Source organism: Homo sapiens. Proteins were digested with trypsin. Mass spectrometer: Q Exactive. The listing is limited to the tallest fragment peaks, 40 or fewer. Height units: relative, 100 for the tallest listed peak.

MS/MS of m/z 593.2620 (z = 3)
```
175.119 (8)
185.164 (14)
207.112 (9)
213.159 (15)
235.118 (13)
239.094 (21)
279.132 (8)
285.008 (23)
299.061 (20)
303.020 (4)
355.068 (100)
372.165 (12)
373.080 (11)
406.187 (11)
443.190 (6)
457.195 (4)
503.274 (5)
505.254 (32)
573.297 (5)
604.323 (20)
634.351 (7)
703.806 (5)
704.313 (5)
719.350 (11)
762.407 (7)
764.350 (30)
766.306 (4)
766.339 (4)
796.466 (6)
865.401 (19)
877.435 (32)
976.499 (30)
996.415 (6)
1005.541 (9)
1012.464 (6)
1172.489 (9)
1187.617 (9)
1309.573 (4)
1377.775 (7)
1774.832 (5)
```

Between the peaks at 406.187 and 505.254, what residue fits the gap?
Taking the difference yields 99.067, in agreement with valine (V), residue mass 99.068.

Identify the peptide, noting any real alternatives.
AYHPHC(cam)FTC(cam)VVC(cam)AR
Estimated confidence: high
Other candidates: none

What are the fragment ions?
y1 175.119; y3 406.187; y4 505.254; y5 604.323; y6 764.350; y7 865.401; y8 1012.464; y9 1172.489; y10 1309.573; y11 2+ 703.806; b3 372.165; b6 766.306; b7 2+ 457.195; b8-H2O 996.415; a2 207.112; y11 2+ 13C 704.313

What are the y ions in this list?
y1, y3, y4, y5, y6, y7, y8, y9, y10 and y11.

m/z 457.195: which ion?
The annotation at m/z 457.195 is b7 2+, which stands for the first 7 residues (AYHPHCF), charge 2+.

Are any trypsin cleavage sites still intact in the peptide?
No.